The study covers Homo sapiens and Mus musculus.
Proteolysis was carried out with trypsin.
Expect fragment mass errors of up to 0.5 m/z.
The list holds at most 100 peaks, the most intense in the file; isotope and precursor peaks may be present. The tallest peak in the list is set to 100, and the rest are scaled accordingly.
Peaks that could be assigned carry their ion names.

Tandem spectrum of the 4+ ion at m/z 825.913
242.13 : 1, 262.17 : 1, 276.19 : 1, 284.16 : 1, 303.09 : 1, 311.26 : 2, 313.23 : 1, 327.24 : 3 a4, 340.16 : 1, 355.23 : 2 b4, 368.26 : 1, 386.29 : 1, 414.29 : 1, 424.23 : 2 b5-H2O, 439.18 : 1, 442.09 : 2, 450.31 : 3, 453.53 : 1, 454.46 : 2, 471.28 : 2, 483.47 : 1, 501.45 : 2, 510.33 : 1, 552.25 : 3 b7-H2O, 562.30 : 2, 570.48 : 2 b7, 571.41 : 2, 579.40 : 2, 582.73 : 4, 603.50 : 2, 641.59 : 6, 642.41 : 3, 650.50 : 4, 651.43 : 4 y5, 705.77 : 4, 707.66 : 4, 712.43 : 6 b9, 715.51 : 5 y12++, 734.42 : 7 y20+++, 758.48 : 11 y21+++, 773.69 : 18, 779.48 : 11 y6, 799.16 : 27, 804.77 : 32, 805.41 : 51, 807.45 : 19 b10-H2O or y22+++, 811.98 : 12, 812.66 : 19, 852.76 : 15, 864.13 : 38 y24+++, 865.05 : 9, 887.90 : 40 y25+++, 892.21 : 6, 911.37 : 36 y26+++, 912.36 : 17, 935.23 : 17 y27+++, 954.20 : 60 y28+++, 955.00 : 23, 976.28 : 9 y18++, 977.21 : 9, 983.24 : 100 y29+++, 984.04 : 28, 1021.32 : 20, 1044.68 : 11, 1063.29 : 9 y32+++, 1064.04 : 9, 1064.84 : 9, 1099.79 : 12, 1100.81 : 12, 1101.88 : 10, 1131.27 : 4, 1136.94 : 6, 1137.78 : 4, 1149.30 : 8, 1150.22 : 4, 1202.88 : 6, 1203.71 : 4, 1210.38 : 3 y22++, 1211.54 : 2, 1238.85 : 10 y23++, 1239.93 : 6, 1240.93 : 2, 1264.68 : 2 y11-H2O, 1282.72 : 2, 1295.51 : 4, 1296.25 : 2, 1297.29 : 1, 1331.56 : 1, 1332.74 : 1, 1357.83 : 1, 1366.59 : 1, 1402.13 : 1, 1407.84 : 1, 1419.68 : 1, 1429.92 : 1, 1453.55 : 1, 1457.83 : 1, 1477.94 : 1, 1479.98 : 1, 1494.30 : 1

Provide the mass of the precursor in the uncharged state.
With 1.00728 as the proton mass, (m/z − 1.00728) × 4 = 3299.623 Da.

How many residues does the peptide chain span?
It contains 33 residues.

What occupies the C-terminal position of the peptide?
It is lysine (K).

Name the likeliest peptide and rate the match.
#1 LGALSGAAALGFASYGAHGAQFPDAYGKELFDK (99%)

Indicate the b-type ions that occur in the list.
b4, b7 and b9.

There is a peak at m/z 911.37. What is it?
You are looking at y26+++ at m/z 911.37, which corresponds to the last 26 residues (AALGFASYGAHGAQFPDAYGKELFDK), charge 3+.